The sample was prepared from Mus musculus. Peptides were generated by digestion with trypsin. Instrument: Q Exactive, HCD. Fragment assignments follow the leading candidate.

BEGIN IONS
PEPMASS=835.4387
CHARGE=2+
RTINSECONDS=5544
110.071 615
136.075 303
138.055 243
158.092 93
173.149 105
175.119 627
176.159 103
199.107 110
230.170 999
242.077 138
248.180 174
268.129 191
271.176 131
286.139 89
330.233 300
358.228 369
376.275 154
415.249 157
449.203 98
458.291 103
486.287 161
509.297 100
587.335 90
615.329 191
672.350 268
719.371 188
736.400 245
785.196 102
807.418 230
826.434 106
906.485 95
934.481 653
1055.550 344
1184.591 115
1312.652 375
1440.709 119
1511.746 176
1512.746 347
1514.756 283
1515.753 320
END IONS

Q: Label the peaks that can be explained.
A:
y1 +R: 175.119
y6: 736.400
y9 +GYV: 1055.550
y10 +E: 1184.591
y12 +GA: 1312.652
b1 +(tmt)-Q: 358.228
b2 +G: 415.249
b3 +A: 486.287
b4 +E: 615.329
b5 +G: 672.350
b7 +YV: 934.481
y1-NH3: 158.092
y2-NH3: 271.176
y6-NH3: 719.371
a1: 330.233
a3: 458.291
a4: 587.335
a7: 906.485
parent-H2O++: 826.434
internal-PT: 199.107
internal-PTS-H2O: 268.129
internal-PTS: 286.139
internal-EGYV: 449.203
Y immonium: 136.075
whole tag: 230.170

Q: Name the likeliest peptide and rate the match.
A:
1. (tmt)-QGAEGYVPTSYLR (0.99)

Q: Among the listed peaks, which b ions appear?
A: b1, b2, b3, b4, b5 and b7.